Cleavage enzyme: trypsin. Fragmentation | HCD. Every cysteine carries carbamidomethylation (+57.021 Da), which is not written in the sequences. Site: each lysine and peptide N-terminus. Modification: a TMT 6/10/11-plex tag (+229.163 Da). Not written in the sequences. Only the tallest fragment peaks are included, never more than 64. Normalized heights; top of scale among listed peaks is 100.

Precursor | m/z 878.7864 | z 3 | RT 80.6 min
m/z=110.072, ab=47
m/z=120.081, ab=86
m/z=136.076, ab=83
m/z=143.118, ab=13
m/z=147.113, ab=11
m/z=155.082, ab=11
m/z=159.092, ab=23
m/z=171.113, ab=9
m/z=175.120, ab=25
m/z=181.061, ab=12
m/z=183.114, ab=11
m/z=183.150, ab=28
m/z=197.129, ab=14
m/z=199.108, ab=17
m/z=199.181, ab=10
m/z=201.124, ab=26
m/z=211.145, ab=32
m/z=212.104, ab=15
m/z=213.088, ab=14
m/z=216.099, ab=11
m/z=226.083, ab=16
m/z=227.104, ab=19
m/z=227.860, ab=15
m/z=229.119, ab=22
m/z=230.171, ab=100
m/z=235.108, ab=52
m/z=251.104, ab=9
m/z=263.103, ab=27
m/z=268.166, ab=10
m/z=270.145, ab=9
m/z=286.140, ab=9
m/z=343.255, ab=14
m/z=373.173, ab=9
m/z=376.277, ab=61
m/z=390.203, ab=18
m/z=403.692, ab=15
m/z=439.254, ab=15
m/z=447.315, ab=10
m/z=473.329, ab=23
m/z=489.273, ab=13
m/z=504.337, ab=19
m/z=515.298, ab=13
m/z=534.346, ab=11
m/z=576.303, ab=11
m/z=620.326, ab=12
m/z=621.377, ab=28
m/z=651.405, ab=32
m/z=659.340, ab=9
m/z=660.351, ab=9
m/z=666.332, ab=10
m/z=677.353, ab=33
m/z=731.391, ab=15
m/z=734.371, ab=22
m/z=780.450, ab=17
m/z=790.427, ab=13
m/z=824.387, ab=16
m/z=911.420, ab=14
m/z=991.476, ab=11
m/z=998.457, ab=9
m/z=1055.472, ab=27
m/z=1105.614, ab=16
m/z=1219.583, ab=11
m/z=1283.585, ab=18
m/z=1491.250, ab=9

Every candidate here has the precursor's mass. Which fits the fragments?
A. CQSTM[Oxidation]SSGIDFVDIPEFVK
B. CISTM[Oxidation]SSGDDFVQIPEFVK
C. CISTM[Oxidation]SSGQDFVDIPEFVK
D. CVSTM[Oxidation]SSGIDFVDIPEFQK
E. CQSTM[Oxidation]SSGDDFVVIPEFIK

Choice D (CVSTM[Oxidation]SSGIDFVDIPEFQK).

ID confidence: 90%
Identified fragments: imm(F) = 120.081 | tag ion = 230.171 | int. GID = 286.140 | int. SGID = 373.173 | y1 = 376.277 | b1 = 390.203 | y5 2+ = 439.254 | b2 = 489.273 | y2 = 504.337 | b3 = 576.303 | y3 = 651.405 | b4-H2O = 659.340 | b4 = 677.353 | y4 = 780.450 | y11 2+ = 790.427 | b5 = 824.387 | b6 = 911.420 | b8-CH4SO = 991.476 | b7 = 998.457 | b8 = 1055.472 | y7 = 1105.614 | b10-CH4SO = 1219.583 | b10 = 1283.585